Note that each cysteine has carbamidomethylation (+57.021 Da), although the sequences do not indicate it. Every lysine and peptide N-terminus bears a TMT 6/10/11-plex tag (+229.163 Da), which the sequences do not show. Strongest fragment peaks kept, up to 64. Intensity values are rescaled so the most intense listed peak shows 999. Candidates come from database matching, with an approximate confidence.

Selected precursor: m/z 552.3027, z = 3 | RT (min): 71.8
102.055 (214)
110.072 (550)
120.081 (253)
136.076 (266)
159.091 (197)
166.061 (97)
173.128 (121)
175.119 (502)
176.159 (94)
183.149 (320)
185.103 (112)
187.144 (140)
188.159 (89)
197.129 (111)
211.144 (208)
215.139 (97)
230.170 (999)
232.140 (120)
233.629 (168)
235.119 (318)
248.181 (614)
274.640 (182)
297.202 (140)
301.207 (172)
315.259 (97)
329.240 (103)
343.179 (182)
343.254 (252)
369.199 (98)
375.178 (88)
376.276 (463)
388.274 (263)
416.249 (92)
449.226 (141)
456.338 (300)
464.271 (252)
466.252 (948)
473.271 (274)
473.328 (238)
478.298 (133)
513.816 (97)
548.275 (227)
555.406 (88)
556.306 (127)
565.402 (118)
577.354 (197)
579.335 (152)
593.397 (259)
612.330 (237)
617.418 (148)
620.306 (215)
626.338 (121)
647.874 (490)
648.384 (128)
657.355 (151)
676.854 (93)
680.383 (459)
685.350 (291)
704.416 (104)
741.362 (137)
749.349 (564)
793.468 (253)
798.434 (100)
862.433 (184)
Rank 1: WGM(ox)ELLTLPHGR (prob. 99%)
Modifications: oxidation on M3 | Precursor mass error: -0.1 ppm | Bond coverage: 11 of 11 | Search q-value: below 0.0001 | Protein: SH2 domain-containing protein 3C (Sh2d3c, Q9QZS8) | Species: Mus musculus | Neutral mass: 1653.886 Da | Order not fixed by the main ion series: none
Peak identities: y1 at 175.119; y2 at 232.140; y3 at 369.199; y3++ at 185.103; y4 at 466.252; y4++ at 233.629; y5 at 579.335; y6 at 680.383; y7 at 793.468; b1 at 416.249; b2 at 473.271; b3 at 620.306; b4 at 749.349; b5 at 862.433; y4-NH3 at 449.226; b3-CH4SO at 556.306; b4-CH4SO at 685.350; b5-CH4SO at 798.434; imm(E) at 102.055; imm(H) at 110.072; imm(W) at 159.091; intact tag at 230.170

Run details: The sample analysed here came from Mus musculus. Sample details: material: CD4+ T cell blasts; extract: streptavidin affinity purification; mixed: p110δ-AviTag vs control pull-down, unstimulated vs TCR-stimulated. Digestion was done with trypsin. Run on Q Exactive Plus, fragmented with HCD.